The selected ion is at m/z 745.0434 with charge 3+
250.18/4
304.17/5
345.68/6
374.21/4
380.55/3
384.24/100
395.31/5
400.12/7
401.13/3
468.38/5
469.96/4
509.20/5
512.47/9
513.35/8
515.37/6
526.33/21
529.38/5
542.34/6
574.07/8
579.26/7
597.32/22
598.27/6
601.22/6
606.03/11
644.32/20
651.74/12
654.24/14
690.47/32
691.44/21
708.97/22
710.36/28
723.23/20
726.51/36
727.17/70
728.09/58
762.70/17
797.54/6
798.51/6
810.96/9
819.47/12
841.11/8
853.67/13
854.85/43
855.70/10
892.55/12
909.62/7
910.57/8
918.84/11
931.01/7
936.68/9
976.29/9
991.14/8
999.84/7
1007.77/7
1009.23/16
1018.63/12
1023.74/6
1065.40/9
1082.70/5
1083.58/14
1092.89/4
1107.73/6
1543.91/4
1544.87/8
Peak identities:
345.68  y6^2+
509.20  b5-17
512.47  b10^2+
526.33  b5
579.26  b6-18
597.32  b6
598.27  b6 isotope
606.03  y10^2+
690.47  y6
710.36  b7
762.70  y13^2+
797.54  b8
853.67  y7
854.85  y15^2+
892.55  b9-18
909.62  y16-18^2+
910.57  b9
918.84  y16^2+
1023.74  b10
1082.70  y9
1543.91  b14
Putative peptide: [-17.0265]-QATNQALSLLQDNYPEFVAK
Probability: 0.99
Other candidates: none
Modified residues: cyclisation to pyroglutamate on the N-terminus
Formula: C100H153N25O33
Calculated mass: 2232.1063 Da
Explained intensity: 31%
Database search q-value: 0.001
Residues whose order the peaks leave open: Q1-N4, D12-N13, P15-K20

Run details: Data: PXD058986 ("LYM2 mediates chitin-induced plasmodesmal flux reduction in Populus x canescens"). Sample: Populus tremula x Populus alba. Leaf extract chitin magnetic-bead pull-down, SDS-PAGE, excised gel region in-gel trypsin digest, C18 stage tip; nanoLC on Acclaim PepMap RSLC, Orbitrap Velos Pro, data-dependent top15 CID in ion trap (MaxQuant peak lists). enzyme=trypsin. Instrument used: LTQ Orbitrap Velos. Fragment tolerance: 0.5 m/z.